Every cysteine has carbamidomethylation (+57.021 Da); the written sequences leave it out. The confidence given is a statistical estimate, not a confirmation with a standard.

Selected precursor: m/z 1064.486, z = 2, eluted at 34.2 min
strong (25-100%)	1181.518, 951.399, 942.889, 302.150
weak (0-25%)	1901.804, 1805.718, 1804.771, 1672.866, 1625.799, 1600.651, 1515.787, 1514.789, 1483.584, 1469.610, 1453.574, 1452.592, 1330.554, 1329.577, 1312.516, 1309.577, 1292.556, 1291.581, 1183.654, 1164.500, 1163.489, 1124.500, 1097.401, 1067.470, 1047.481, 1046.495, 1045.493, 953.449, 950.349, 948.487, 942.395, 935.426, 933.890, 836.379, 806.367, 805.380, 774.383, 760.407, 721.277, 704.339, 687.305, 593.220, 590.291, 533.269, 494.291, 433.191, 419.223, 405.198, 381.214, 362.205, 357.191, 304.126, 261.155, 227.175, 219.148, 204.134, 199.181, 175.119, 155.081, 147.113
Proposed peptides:
#1 IIPGFMCQGGDFTNGNGTGGK [confident, 99%]
Modifications: only the fixed ones; Explained intensity: 70%; Bonds covered: 16 of 20; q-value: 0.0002; Precursor neutral mass: 2126.957 Da
Interpreted peaks:
147.11 y1
204.13 y2
261.16 y3
362.21 y4
419.22 y5
533.27 y6
590.29 y7
704.34 y8
805.38 y9
1067.47 y11
1124.50 y12
1181.52 y13
1309.58 y14
1469.61 y15
1600.65 y16
1901.80 y19
951.40 y19^2+
227.18 b2
687.31 y8-NH3
935.43 y10-NH3
1164.50 y13-NH3
1291.58 y14-H2O
1292.56 y14-NH3
1452.59 y15-NH3
942.40 y19-H2O^2+
942.89 y19-NH3^2+
199.18 a2
155.08 internal PG
302.15 internal PGF
433.19 internal PGFM
593.22 internal PGFMC
721.28 internal PGFMCQ

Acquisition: The sample originates from Pocillopora acuta. Experimental condition: material: whole larvae (pool of 10); time: stage 4 settler. The proteins had been digested by trypsin. The spectra come from Q Exactive HF, and fragmentation was by HCD.